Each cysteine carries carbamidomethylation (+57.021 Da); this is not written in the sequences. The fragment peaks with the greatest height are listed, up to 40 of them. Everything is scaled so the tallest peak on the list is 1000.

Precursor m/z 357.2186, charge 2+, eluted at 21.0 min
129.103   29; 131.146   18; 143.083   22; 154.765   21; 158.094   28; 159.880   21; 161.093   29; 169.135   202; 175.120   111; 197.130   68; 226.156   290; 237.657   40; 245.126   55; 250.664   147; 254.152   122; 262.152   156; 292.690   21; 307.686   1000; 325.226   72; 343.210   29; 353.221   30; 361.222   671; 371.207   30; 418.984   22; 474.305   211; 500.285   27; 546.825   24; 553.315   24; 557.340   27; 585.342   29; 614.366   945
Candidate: VGT(-h2o)IVSR
Est. probability: 90%
Calculated mass: 712.4232 Da
Mass error: -0.7 ppm
Explained intensity: 84%
Bond coverage: 6 of 6
Neutral mass: 712.423 Da
Order not fixed by the main ion series: none
Ions assigned:
mz,ion
175.12,y1 +R
262.15,y2 +S
361.22,y3 +V
474.31,y4 +I
237.66,y4²⁺
557.34,y5 +T(-h2o)
614.37,y6 +G
307.69,y6²⁺
353.22,b4
158.09,y1-NH3
245.13,y2-NH3
343.21,y3-H2O
129.10,a2
325.23,a4
169.14,int. T(-h2o)I-CO
197.13,int. T(-h2o)I
254.15,int. GT(-h2o)I

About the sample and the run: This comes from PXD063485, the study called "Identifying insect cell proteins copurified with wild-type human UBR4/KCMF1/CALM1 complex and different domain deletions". The analysed material came from Trichoplusia ni. The sample: strain: High Five cells; material: purified recombinant human UBR4/KCMF1/CALM1 complex with copurified insect proteins; extract: HisTrap affinity and size-exclusion purification. Proteolysis: trypsin. Instrument: Orbitrap Exploris 480; fragmentation: HCD.